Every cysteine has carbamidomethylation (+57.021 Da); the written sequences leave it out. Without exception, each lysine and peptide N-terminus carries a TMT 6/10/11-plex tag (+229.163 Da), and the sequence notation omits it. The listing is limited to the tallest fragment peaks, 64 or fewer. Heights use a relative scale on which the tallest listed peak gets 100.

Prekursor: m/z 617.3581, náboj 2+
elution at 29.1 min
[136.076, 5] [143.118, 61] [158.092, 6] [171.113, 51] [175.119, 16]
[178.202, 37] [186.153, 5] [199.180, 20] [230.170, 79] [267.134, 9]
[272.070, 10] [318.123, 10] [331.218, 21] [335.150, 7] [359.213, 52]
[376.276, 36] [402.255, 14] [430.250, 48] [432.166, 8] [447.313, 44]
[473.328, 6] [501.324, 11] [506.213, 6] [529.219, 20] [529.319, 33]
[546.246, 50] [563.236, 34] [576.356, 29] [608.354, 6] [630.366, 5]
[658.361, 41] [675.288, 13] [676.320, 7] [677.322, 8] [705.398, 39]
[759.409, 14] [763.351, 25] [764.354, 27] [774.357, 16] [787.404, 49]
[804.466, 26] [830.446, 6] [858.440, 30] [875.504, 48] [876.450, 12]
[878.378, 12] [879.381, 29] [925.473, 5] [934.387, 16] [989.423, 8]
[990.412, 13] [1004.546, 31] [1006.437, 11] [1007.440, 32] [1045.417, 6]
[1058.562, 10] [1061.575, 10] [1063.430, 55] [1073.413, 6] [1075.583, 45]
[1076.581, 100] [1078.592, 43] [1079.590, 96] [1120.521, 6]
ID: EAVEEAK
Probability: 0.99
Also possible: n/a
Elemental formula: C48[13C]8H94N10[15N]2O18
Mass error: -0.1 ppm
Explained intensity: 39%
Bonds covered: 6 of 6
Measured neutral mass: 1232.702 Da
Stretches of unproven order: none
What each peak is:
  230.170 intact tag
  331.218 a1
  359.213 b1
  376.276 y1
  402.255 a2
  430.250 b2
  447.313 y2
  501.324 a3
  529.319 b3
  576.356 y3
  608.354 prec-H2O^2
  630.366 a4
  658.361 b4
  705.398 y4
  759.409 a5
  787.404 b5
  804.466 y5
  830.446 a6
  858.440 b6
  875.504 y6

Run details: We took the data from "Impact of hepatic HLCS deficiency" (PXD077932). Sample: Mus musculus. Liver lysed in 8 M urea/TEAB, digested with LysC and trypsin, TMT 10-plex labelled, basic pH reverse-phase fractionation into 24 fractions, each run 2 h on Easy nLC 1200 with Orbitrap Fusion Lumos, HCD MS2. The sample: run type: fraction series; material: liver; genotype: Hlcs floxed; time: 24 h fasted; tmt mix: eGFP-injected control and iCre-injected Hlcs liver knockout; fraction: 8. Protease: trypsin. Instrument: Orbitrap Fusion Lumos (fragmentation by HCD).